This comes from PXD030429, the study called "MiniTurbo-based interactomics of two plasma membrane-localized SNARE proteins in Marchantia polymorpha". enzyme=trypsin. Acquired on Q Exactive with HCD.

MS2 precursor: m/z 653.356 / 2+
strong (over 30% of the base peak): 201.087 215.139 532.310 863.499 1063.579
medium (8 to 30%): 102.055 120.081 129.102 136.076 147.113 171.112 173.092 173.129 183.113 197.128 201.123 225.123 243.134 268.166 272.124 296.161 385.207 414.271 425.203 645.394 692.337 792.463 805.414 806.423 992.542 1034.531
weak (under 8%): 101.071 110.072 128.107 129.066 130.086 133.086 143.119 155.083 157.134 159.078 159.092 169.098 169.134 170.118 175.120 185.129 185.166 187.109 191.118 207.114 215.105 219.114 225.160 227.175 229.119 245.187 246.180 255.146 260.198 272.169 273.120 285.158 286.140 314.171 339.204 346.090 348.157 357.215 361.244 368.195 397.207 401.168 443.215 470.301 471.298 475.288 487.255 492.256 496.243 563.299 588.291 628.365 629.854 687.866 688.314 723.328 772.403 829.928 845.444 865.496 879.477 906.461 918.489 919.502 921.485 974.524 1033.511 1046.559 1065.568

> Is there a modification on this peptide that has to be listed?
None.

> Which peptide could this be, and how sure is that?
EIAEAFLGNTIK
Certainty: confident

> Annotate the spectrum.
215.139: a2
201.087: int(AE)
863.499: y8
1063.579: y10
532.310: y5
792.463: y7
243.134: b2
272.124: int(AEA)
645.394: y6
129.102: y1-H2O
296.161: b3-H2O
120.081: immonium F
102.055: a1
992.542: y9
147.113: y1
425.203: b4-H2O
225.123: b2-H2O
385.207: int(IAEA)
173.092: int(AE-CO)
171.112: int(LG)
314.171: b3
496.243: b5-H2O
273.120: int(GNT)
130.086: y1-NH3
475.288: y4
361.244: y3
260.198: y2
219.114: int(AF)
628.365: y6-NH3
185.129: int(IA)
974.524: y9-H2O
443.215: b4
143.119: int(LG-CO)
348.157: int(EAF)
157.134: int(IA-CO)
285.158: int(LGN)
191.118: int(AF-CO)
1046.559: y10-NH3

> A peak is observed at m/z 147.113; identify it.
That peak, m/z 147.113, is y1: the last residue (K), charge 1+.

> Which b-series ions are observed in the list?
b2, b3 and b4.